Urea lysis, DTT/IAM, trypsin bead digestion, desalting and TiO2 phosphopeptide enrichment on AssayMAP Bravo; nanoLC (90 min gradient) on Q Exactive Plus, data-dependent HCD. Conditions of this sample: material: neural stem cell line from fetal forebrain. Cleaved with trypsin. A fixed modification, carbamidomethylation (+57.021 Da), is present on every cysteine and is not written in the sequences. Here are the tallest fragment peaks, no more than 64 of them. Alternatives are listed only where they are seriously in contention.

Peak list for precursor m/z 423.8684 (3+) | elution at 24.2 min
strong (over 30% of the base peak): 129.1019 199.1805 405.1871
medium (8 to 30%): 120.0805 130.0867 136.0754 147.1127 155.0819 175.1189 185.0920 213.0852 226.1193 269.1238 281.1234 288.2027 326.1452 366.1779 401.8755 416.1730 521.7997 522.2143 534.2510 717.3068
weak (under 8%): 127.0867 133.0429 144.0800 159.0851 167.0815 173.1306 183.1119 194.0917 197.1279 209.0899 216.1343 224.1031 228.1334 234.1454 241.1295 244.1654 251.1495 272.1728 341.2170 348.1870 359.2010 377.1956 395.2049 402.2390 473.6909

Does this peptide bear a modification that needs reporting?
No, none.

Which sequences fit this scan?
1. IIPDCHADNSK [0.99]

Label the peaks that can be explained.
147.1127 -> y1, 234.1454 -> y2, 348.1870 -> y3, 534.2510 -> y5, 416.1730 -> y7^2, 473.6909 -> y8^2, 522.2143 -> y9^2, 129.1019 -> y1-H2O, 130.0867 -> y1-NH3, 216.1343 -> y2-H2O, 199.1805 -> a2, 133.0429 -> C(cam) immonium

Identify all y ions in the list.
y1, y2, y3, y5, y7, y8 and y9.

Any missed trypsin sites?
Zero.